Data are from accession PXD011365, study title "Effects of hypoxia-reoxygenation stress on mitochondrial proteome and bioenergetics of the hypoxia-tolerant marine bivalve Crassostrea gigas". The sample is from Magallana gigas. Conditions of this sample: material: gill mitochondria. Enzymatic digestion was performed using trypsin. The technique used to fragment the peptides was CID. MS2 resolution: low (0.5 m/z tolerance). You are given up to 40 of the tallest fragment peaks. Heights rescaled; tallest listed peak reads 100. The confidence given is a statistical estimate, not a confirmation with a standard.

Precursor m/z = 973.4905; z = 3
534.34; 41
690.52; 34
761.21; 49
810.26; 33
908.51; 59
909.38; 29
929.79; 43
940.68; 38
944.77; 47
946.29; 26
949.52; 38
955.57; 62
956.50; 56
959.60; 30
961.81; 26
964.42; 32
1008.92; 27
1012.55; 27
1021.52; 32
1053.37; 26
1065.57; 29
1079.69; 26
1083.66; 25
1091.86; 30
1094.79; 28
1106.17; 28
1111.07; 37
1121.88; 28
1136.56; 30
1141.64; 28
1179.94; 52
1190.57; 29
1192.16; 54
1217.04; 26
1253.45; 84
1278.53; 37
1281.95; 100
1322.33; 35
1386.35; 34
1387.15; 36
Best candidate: LHISNLDFGVNDSDIQELFAEFGPLK
Estimated confidence: 90%
Also possible: none
Modified residues: none
Elemental formula: C133H200N32O42
Precursor error: -0.0 ppm
Neutral mass: 2917.450 Da
Assigned peaks:
| m/z | ion |
|---|---|
| 690.52 | y6 |
| 761.21 | y7 |
| 908.51 | y8 |
| 909.38 | y8 M+1 |
| 949.52 | b17 2+ |
| 961.81 | y17 2+ |
| 1021.52 | y9 |
| 1079.69 | b19 2+ |
| 1106.17 | b20-H2O 2+ |
| 1179.94 | b21 2+ |
| 1253.45 | b22 2+ |
| 1278.53 | y11 or y23 2+ |
| 1281.95 | b23 2+ |
| 1387.15 | b25 2+ |